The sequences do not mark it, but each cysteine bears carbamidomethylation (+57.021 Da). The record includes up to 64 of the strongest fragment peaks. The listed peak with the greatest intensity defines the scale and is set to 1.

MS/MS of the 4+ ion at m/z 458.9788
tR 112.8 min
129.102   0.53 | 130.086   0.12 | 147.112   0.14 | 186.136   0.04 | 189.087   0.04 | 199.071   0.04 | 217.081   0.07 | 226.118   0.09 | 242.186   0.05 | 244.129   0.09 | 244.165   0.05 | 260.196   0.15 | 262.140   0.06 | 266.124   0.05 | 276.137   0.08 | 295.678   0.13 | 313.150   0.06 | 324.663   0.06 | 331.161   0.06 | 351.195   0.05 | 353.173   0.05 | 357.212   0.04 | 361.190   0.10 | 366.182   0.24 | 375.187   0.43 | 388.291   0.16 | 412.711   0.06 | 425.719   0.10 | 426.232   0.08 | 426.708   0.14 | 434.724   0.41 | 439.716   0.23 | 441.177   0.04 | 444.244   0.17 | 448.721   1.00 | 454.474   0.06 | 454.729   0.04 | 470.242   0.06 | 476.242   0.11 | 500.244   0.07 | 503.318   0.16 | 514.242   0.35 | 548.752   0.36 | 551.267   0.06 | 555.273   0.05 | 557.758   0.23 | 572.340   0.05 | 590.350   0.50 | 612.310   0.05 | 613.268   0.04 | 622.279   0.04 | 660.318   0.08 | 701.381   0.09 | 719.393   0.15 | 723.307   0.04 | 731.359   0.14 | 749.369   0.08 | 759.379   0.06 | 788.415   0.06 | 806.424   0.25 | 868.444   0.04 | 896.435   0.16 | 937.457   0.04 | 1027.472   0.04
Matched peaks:
- y1-H2O, 129.102
- y1-NH3, 130.086
- y1, 147.112
- y3-NH3^2+, 186.136
- internal SE-CO, 189.087
- internal SE-H2O, 199.071
- internal SE, 217.081
- y2-H2O, 242.186
- internal DK, 244.129
- y2, 260.196
- b2, 266.124
- b4^2+, 276.137
- y5^2+, 295.678
- internal SDK-H2O, 313.150
- b5^2+, 324.663
- internal SDK, 331.161
- y6-H2O^2+, 351.195
- internal DKL, 357.212
- b6-H2O^2+, 366.182
- b6^2+, 375.187
- y3, 388.291
- b7-H2O^2+, 439.716
- internal SDKL, 444.244
- b7^2+, 448.721
- parent-H2O^4+, 454.474
- parent-H2O^4+ isotope, 454.729
- y4, 503.318
- b8^2+, 514.242
- b9-H2O^2+, 548.752
- b4, 551.267
- b9^2+, 557.758
- y5-H2O, 572.340
- y5, 590.350
- b10-H2O^2+, 613.268
- b10^2+, 622.279
- y6-H2O, 701.381
- y6, 719.393
- b12^2+, 723.307
- b6-H2O, 731.359
- b6, 749.369
- y7-H2O, 788.415
- y7, 806.424
- a7, 868.444
- b7, 896.435
- y8, 937.457
- b8, 1027.472
Peptide candidates:
- HQREPTFMSESDKLK: 0.99
Modified residues: none
Elemental formula: C78H125N23O26S
Precursor error: -1.4 ppm
Backbone bonds with an ion: 12 of 14
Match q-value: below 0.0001
Measured neutral mass: 1831.886 Da

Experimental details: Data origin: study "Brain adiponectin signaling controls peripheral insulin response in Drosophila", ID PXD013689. Sampled organism(s): Drosophila melanogaster. Sample details: material: whole larvae lysate; extract: anti-Myc immunoprecipitation. Enzymatic digestion was performed using trypsin. Mass spectrometer used: Q Exactive.